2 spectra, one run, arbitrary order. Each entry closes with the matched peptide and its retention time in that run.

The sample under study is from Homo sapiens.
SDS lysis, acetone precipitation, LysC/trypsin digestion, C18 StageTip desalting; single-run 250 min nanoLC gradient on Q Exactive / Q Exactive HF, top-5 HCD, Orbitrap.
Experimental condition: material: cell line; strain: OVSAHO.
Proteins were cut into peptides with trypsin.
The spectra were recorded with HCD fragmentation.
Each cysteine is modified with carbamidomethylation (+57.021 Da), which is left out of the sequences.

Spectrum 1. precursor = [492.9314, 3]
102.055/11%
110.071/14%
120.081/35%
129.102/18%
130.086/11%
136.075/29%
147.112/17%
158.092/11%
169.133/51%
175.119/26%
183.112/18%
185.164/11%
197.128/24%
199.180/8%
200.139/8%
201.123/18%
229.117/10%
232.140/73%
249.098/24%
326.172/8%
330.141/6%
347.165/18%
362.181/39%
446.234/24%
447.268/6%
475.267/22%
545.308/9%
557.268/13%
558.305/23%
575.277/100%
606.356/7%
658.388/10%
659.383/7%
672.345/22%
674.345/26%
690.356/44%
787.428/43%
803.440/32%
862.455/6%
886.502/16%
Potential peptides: {"(-17.03)-QHLLTNLVEVDGR": "99%"}
Matched peaks: 102.055 is immonium E; 110.071 is immonium H; 158.092 is y1-NH3; 175.119 is y1; 201.123 is int. VE-CO; 229.117 is int. VE; 232.140 is y2; 249.098 is b2; 330.141 is y3-NH3; 347.165 is y3; 362.181 is b3; 446.234 is y4; 447.268 is a4; 475.267 is b4; 557.268 is y5-H2O; 558.305 is y10²⁺; 575.277 is y5; 672.345 is b6-H2O; 674.345 is y6; 690.356 is b6; 787.428 is y7; 803.440 is b7
Recorded at 165.3 min

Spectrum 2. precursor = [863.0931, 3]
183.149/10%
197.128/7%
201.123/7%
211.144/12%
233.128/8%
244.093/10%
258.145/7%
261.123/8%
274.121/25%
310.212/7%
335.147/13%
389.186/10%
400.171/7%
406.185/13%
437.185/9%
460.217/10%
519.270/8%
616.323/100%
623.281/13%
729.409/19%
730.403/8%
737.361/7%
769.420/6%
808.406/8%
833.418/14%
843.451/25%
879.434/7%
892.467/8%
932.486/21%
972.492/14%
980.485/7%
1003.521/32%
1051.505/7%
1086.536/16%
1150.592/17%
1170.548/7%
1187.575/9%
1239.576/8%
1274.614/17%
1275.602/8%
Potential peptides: {"YPYQAPLVAFYSTNENLPLACR": "99%"}
Matched peaks: 183.149 is int. PL-CO; 211.144 is int. PL; 233.128 is a2; 244.093 is int. NE; 261.123 is b2; 310.212 is int. PLV; 335.147 is y2; 406.185 is y3; 460.217 is int. PYQA; 519.270 is y4; 616.323 is y5; 623.281 is b5; 729.409 is y6; 833.418 is b7; 843.451 is y7; 932.486 is b8; 972.492 is y8; 1003.521 is b9; 1086.536 is y9; 1150.592 is b10; 1170.548 is y10-NH3; 1187.575 is y10; 1274.614 is y11
Recorded at 215.7 min